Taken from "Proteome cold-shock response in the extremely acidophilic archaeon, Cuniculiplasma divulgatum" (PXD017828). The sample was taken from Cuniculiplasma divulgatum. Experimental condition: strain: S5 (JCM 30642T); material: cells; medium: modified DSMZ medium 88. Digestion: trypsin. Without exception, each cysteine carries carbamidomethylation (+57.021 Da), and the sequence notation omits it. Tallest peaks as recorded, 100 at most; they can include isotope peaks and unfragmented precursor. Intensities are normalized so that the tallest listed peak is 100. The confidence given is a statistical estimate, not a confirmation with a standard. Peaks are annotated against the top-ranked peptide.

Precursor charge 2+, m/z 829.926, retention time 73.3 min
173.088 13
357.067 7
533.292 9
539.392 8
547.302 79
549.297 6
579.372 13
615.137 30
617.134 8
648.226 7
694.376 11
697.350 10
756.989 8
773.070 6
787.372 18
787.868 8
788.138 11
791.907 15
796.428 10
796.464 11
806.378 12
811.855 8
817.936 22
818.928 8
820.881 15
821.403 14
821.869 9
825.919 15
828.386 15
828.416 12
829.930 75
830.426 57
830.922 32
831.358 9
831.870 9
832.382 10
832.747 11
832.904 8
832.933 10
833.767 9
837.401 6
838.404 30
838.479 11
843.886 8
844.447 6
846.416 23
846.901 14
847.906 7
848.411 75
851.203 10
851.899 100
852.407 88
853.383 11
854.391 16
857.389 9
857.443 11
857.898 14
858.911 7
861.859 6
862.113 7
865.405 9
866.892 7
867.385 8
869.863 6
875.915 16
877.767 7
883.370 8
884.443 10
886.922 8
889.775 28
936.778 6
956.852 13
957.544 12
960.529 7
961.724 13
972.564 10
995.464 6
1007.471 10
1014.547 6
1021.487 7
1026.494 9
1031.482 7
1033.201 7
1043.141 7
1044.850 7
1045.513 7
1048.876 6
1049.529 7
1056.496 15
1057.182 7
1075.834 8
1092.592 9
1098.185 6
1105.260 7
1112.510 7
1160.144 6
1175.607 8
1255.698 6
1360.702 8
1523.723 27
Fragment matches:
- y7, 844.447
- y8, 957.544
- precursor-NH3++, 821.403
- precursor++, 829.930
- precursor++ isotope, 830.426
- precursor++ 2nd isotope, 830.922
Proposed sequence: VEMENVIEIAENIR - 0.60; or another sequence or form - 0.40
Observed mass: 1657.837 Da